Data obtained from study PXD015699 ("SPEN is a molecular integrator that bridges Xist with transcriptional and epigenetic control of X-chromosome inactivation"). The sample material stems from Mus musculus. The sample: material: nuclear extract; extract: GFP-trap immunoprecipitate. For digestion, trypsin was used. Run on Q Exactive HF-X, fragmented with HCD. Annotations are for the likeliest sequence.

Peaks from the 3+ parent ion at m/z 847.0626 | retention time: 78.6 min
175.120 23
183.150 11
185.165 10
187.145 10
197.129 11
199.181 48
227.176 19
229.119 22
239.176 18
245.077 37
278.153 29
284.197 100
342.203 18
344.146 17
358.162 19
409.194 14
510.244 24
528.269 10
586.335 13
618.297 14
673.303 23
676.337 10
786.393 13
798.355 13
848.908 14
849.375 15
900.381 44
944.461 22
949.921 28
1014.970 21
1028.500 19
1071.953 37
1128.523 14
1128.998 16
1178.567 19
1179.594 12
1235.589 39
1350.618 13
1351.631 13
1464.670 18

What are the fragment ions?
int(LI-CO) (199.181), int(LI) (227.176), int(ID) (229.119), int(DE) (245.077), y2 (278.153), b3 (284.197), int(LID) (342.203), int(DEV) (344.146), int(IDE) (358.162), y3 (409.194), y4 (510.244), y11^2+ (618.297), y5 (673.303), y6 (786.393), b15^2+ (798.355), y16^2+ (900.381), y17^2+ (949.921), y19^2+ (1071.953), y10 (1178.567), y11 (1235.589), y12 (1350.618), y12 isotope (1351.631), y13 (1464.670)

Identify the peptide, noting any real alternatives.
- AVLIDEVCTMNDGPHSALYTMMK: 99%

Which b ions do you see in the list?
b3 and b15.